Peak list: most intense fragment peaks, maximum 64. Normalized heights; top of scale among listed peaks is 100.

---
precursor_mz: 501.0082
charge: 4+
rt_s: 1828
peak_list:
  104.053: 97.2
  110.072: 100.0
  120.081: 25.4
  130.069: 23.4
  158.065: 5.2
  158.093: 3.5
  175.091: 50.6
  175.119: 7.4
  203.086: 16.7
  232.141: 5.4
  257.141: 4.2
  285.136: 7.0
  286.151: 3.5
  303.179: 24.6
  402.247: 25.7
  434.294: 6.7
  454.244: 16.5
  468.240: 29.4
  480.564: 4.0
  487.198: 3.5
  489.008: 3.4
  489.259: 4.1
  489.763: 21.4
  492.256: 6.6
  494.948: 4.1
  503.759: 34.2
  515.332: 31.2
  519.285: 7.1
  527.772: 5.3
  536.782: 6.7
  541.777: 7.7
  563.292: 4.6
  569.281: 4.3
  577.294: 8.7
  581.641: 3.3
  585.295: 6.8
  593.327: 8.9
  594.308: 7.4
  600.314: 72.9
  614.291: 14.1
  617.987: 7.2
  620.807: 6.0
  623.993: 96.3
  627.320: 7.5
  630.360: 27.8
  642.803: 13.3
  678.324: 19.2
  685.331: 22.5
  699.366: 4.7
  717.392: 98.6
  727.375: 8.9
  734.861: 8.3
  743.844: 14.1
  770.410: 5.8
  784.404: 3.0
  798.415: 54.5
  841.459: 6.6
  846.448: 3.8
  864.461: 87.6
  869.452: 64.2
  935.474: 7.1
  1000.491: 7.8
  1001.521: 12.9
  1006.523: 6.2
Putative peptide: MAGADRVDIAHFSDLVAGR - almost certain
Modified residues: none
Formula: C85H137N27O27S
Monoisotopic mass: 1999.9898 Da
Precursor mass error: +6.9 ppm
Matched intensity: 66%
Bonds covered: 14 of 18
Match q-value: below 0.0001
From protein: Phosphoribosylformylglycinamidine synthase I (purQ, Q72BL3)
Residues: 26-44
Residues the ladder does not order: G3-D5, R6-D8
Marked peaks: 175.119 (y1), 232.141 (y2), 303.179 (y3), 402.247 (y4), 515.332 (y5), 630.360 (y6), 717.392 (y7), 864.461 (y8), 1001.521 (y9), 536.782 (y10++), 593.327 (y11++), 519.285 (y14+++), 600.314 (y17+++), 623.993 (y18+++), 203.086 (b2), 1000.491 (b10), 569.281 (b11++), 743.844 (b14++), 158.093 (y1-NH3), 286.151 (y3-NH3), 846.448 (y8-H2O), 492.256 (y9-H2O++), 527.772 (y10-H2O++), 175.091 (a2), 257.141 (internal-HF-CO), 285.136 (internal-HF), 487.198 (internal-HFSD), 104.053 (imm M), 110.072 (imm H), 120.081 (imm F)

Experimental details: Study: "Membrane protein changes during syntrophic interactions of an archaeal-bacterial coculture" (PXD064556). Organisms in this study: Nitratidesulfovibrio vulgaris str. Hildenborough and Methanococcus maripaludis S2. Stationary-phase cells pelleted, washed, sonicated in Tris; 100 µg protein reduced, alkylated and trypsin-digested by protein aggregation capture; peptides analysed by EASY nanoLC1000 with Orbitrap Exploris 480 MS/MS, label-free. The sample: material: whole cells; medium: CCMA medium, anaerobic, 37 °C; time: stationary phase. Digested with trypsin. Tandem mass spectra were obtained on Orbitrap Exploris 480 by means of HCD fragmentation.